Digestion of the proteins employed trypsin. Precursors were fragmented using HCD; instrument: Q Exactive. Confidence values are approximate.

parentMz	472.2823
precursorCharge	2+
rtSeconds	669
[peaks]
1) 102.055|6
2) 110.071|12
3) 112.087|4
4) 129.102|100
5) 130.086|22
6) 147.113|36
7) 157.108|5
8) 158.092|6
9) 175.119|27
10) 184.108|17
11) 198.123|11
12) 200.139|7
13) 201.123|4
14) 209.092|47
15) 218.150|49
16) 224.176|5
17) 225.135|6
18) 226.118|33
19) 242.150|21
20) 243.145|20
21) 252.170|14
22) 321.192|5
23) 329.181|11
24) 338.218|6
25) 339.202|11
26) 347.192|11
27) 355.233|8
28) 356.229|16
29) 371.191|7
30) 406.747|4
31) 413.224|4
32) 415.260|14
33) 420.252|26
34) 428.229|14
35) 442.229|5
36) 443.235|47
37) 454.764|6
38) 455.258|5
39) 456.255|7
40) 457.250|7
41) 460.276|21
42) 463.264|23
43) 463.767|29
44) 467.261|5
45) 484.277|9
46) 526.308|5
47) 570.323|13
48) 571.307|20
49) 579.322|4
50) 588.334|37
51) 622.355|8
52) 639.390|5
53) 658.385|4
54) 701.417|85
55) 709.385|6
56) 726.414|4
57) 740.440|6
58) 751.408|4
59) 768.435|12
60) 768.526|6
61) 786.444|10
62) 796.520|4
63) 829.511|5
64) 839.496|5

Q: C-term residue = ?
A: Lysine (K)

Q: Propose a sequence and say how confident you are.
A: NKIQLEAK
Probability: 99%

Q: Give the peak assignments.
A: 102.055: imm(E), 129.102: y1-H2O, 130.086: y1-NH3, 147.113: y1, 200.139: y2-H2O, 201.123: y2-NH3, 218.150: y2, 225.135: b2-H2O, 226.118: b2-NH3, 242.150: int IQ, 243.145: b2, 329.181: y3-H2O, 338.218: b3-H2O, 339.202: b3-NH3, 347.192: y3, 355.233: int IQL, 356.229: b3, 371.191: int QLE, 406.747: y7-NH3 2+, 415.260: y7 2+, 442.229: int QLEA, 460.276: y4, 463.767: parent-NH3 2+, 467.261: b4-NH3, 484.277: int IQLE, 570.323: y5-H2O, 571.307: y5-NH3, 588.334: y5, 701.417: y6, 709.385: b6-NH3, 726.414: b6, 829.511: y7

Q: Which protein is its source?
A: Myosin-6 (MYH6, P13533), residues 913 to 920 (other genes whose proteins hold it: 2).

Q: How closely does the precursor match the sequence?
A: +0.2 ppm, based on a calculated m/z of 472.2822.

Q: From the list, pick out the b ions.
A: b2, b3 and b6.